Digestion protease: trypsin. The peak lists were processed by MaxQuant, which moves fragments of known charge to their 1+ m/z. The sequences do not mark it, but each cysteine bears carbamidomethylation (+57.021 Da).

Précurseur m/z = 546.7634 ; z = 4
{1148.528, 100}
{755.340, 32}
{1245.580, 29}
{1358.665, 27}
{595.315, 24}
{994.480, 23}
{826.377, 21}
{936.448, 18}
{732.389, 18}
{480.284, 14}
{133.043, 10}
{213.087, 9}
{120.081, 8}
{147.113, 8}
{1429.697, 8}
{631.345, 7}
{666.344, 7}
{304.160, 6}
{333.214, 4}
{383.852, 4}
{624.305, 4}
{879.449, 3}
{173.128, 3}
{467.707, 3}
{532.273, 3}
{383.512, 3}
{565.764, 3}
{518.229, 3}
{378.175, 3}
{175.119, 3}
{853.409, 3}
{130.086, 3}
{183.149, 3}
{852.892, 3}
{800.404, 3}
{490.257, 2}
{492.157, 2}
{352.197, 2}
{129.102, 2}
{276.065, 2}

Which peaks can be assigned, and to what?
* 147.113 = y(1) +K
* 333.214 = y(3) +SV
* 480.284 = y(4) +F
* 595.315 = y(5) +D
* 755.340 = y(6) +C
* 378.175 = y(6)++
* 826.377 = y(7) +A
* 352.197 = b(3) +ITH
* 936.448 = b(7)
* 1148.528 = b(9) +PD
* 383.512 = b(9)+++
* 1245.580 = b(10) +P
* 1358.665 = b(11) +L
* 1429.697 = b(12) +A
* 852.892 = b(14)++ +CD
* 129.102 = y(1)-H2O
* 130.086 = y(1)-NH3
* 565.764 = b(9)-H2O++
* 213.087 = internal PD
* 276.065 = internal CD
* 120.081 = imm(F)
* 133.043 = imm(C(cam))

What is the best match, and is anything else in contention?
ITHHYFHPDPLACDFSVK, 0.99

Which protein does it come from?
Protein yellow (LOC113498622, A0A7E5W1J7, Trichoplusia ni), residues 218 to 235.

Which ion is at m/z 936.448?
At m/z 936.448: b(7), corresponding to the first 7 residues (ITHHYFH), charge 1+.

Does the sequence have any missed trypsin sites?
Zero missed sites.